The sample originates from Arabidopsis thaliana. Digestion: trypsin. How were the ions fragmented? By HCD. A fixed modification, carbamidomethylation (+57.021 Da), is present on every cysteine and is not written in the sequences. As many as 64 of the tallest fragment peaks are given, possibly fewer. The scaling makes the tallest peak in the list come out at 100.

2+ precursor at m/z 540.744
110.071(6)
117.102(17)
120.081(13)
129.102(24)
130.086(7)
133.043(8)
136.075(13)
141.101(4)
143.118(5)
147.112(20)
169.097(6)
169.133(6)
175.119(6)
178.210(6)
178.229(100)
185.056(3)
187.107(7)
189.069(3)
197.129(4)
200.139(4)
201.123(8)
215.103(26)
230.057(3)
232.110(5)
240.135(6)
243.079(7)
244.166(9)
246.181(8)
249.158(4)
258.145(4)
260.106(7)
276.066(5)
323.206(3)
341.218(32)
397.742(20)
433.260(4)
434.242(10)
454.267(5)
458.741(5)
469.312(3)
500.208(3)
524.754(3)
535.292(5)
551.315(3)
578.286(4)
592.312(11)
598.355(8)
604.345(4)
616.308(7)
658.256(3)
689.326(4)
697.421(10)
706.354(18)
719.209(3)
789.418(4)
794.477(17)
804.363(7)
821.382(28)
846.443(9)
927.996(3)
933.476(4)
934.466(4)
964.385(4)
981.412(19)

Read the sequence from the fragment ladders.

The neutral mass is 1079.473 Da for the 2+ precursor at m/z 540.744.

y series, read from the C-terminus, beginning at water plus a proton (19.018):
y1 147.112: +128.094 = K
y2 246.181: +99.069 = V
y4 434.242: +188.061 = tentatively G + M, or S + T, order unknown
y5 535.292: +101.050 = T
y6 592.312: +57.020 = G
y7 706.354: +114.042 = N
y8 821.382: +115.028 = D
y9 981.412: +160.030 = C(+57.02)
Gap from the last y ion to MH+: 99.07 = V

From these steps alone: VCDNGT[gap 188.061]VK.

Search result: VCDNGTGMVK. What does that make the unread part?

GM accounts for the 188.061 gap (calc. 188.062).
Calculated mass 1079.474 Da; observed 1079.473 Da.

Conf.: very strong, 99%
Fragment ions:
129.10 → y1-H2O
130.09 → y1-NH3
133.04 → Imm-C(cam)
147.11 → y1
232.11 → a2
246.18 → y2
260.11 → b2
434.24 → y4
535.29 → y5
592.31 → y6
689.33 → y7-NH3
706.35 → y7
804.36 → y8-NH3
821.38 → y8
964.39 → y9-NH3
981.41 → y9